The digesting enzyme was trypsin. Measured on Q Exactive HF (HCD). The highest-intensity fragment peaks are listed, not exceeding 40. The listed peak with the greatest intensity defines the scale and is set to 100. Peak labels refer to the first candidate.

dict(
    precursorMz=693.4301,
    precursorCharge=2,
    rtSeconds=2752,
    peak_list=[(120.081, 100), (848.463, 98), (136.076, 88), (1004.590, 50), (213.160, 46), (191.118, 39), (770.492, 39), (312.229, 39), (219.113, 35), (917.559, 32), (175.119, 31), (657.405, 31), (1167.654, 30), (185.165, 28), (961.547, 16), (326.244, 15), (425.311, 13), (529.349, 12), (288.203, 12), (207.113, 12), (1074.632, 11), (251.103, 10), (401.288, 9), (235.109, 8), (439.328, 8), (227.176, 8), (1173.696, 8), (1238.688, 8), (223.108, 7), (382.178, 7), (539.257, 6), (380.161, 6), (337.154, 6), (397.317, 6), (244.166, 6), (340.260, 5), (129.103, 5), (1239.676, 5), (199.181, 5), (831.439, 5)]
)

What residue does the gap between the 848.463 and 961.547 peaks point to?
Observed difference: 113.084. Matching residue: leucine or isoleucine (L/I). Residue mass: 113.084.

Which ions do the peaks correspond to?
136.076: imm Y
175.119: y1
185.165: a2
199.181: int. LL-CO
213.160: b2
223.108: int. YS-CO
227.176: int. LL
251.103: int. YS
312.229: b3
326.244: int. VLL
397.317: a4
425.311: b4
539.257: y5
831.439: y8-NH3
848.463: y8
961.547: y9
1074.632: y10
1173.696: y11

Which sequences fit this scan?
LVVLLPLVGGYSR
Assignment confidence: very strong, 99%

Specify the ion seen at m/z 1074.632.
At m/z 1074.632 the ion is y10, which denotes the last 10 residues (LLPLVGGYSR), charge 1+.

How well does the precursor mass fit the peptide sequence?
The deviation from the calculated m/z of 693.4294 is +1.0 ppm.